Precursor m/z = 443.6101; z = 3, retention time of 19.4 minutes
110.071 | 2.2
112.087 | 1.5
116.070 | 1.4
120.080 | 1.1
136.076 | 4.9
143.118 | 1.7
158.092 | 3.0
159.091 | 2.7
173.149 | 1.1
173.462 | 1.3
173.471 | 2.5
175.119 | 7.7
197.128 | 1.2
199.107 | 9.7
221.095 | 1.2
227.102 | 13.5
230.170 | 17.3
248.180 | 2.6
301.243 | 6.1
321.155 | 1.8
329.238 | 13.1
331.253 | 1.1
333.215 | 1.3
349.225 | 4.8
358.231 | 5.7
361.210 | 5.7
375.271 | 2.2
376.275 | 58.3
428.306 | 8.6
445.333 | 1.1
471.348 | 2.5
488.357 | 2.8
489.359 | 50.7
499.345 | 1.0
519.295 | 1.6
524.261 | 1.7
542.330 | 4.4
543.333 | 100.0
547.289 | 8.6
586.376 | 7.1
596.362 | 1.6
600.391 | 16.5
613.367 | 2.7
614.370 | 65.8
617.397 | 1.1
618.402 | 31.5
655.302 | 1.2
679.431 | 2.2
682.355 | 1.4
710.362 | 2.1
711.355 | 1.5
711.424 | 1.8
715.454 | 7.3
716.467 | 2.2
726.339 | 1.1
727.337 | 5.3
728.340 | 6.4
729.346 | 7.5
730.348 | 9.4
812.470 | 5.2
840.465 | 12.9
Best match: [TMT6plex]-VVDAPEIK[TMT6plex]
Confidence: firm, 99%
Modified residues: a TMT 6/10/11-plex tag on the N-terminus and a TMT 6/10/11-plex tag on K8
Chemical formula: C55[13C]8H107N11[15N]2O17
Mass error: -2.4 ppm
Explained intensity: 80%
Bond coverage: 7 of 7
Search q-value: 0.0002
Precursor neutral mass: 1327.808 Da
Stretches of unproven order: none
Fragment annotation: b3 543.333; b4 614.370; y1 376.275; y2 489.359; y3 618.402; intact tag 230.170; y3-H2O 600.391; internal PE 227.102; b1 329.238; b6 840.465; internal PE-CO 199.107; b2 428.306; y4 715.454; a4 586.376; a1 301.243; y4²⁺ 358.231; a6 812.470; y4-H2O²⁺ 349.225; y2-H2O 471.348; b5 711.424; b4-H2O 596.362

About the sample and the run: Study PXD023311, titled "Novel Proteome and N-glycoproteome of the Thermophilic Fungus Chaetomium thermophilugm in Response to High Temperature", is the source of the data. Sampled organism(s): Thermochaetoides thermophila. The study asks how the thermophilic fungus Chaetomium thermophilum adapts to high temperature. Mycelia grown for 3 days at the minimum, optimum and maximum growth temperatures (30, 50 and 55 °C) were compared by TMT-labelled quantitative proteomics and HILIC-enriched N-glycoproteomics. Peptides were produced with trypsin as the protease. Run on Q Exactive Plus, fragmented with HCD.